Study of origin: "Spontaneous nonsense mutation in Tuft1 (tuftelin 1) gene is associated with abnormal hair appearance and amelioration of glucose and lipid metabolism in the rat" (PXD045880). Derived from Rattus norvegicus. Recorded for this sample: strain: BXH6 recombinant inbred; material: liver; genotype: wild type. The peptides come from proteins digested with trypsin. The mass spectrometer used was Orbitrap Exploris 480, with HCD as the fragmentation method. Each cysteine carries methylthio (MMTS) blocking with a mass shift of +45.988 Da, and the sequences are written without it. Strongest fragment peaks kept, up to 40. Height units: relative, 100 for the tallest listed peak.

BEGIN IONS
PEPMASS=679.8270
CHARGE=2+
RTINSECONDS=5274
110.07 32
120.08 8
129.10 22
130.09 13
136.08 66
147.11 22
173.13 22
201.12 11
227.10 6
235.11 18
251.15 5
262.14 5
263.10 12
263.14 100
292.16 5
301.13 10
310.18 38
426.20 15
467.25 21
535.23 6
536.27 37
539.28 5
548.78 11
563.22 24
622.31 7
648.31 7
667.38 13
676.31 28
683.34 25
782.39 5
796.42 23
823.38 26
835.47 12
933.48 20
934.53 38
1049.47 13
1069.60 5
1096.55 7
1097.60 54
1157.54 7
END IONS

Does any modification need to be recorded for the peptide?
No modifications to list.

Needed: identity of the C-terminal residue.
K, lysine.

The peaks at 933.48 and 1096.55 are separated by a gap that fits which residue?
The gap equals 163.07 and corresponds to tyrosine (Y), which has a residue mass of 163.06.

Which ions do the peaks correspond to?
147.11,y1 +K
310.18,y2 +Y
536.27,y4 +PE
683.34,y5 +F
796.42,y6 +L
933.48,y7 +H
467.25,y7(2+)
1096.55,y8 +Y
548.78,y8(2+)
622.31,y9(2+) +F
263.10,b2 +DF
563.22,b4 +YH
676.31,b5 +L
823.38,b6 +F
1049.47,b8 +PE
129.10,y1-18
130.09,y1-17
292.16,y2-18
235.11,a2
535.23,a4
648.31,a5
227.10,int(PE)
251.15,int(HL)
301.13,int(YH)
110.07,immonium H
120.08,immonium F
136.08,immonium Y

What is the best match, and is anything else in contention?
DFYHLFPEYK 99%

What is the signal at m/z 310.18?
It is y2 at m/z 310.18: the last 2 residues (YK), charge 1+.